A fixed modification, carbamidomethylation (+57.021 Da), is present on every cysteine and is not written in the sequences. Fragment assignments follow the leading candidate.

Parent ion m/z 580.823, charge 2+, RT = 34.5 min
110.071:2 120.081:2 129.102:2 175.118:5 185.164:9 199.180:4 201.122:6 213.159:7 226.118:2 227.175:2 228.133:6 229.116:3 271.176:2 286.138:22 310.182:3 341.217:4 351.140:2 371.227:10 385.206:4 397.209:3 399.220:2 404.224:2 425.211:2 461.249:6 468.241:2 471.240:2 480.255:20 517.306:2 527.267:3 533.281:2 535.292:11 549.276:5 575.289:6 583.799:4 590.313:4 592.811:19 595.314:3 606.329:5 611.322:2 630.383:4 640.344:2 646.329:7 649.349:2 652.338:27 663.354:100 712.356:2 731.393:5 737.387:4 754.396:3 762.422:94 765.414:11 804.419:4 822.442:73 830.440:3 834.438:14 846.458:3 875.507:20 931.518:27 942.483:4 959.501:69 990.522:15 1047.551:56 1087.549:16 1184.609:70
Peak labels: 663.35 y6, 762.42 y7, 1047.55 y10, 286.14 b3, 875.51 y8, 990.52 y9, 535.29 y4, 371.23 a4, 185.16 int(IV-28), 646.33 y6-17, 213.16 int(IV), 461.25 y3-17, 228.13 int(VGA), 201.12 int(DI-28), 606.33 y5, 175.12 y1, 385.21 int(GDIV), 341.22 int(IVGA), 229.12 int(DI), 271.18 y2-17, 399.22 b4
Peptide: IGDIVGAGW(kyn)IR (very likely, 90%)
PTMs: oxidation to kynurenine on W9 | Chemical formula: C52H85N15O15 | Theoretical neutral mass: 1159.6350 Da | Backbone bonds with an ion: 8 of 10 | Protein match: Enoyl reductase (ER) domain-containing protein (PPAR00522_LOCUS15430, A0A7S0VAU5) | Position in protein: 161-171 | Order taken from the database: G8-I10

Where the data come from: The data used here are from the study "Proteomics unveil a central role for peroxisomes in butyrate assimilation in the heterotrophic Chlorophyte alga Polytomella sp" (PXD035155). Source organism: Polytomella sp. SAG 198.80. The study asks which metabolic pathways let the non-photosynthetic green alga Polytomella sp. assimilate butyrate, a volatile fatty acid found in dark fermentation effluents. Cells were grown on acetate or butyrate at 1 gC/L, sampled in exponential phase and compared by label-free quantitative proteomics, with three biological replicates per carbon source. Experimental condition: strain: SAG 198.80; material: cells; medium: HBP medium with butyrate (1 gC/L); time: exponential growth phase. The protease used was trypsin. Measured on Q Exactive HF.